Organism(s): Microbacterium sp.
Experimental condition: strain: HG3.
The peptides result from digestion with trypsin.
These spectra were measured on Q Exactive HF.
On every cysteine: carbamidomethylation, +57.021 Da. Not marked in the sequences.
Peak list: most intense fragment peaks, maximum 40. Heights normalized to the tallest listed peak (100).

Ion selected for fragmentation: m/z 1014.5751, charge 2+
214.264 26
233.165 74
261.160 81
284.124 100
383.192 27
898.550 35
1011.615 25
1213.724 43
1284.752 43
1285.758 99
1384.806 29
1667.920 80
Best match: FITPDAVATTILTALDLPR
Chance of being right: 90%
Modified residues: none
Calculated monoisotopic mass: 2027.1303 Da
Error: +2.6 ppm
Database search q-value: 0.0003
Measured neutral mass: 2027.136 Da
Order not fixed by the main ion series: F1-I2, T3-V7, L12-R19
Interpreted peaks:
y8: 898.550
y9: 1011.615
y11: 1213.724
y12: 1284.752
b2: 261.160
a2: 233.165
int PDA: 284.124
int PDAV: 383.192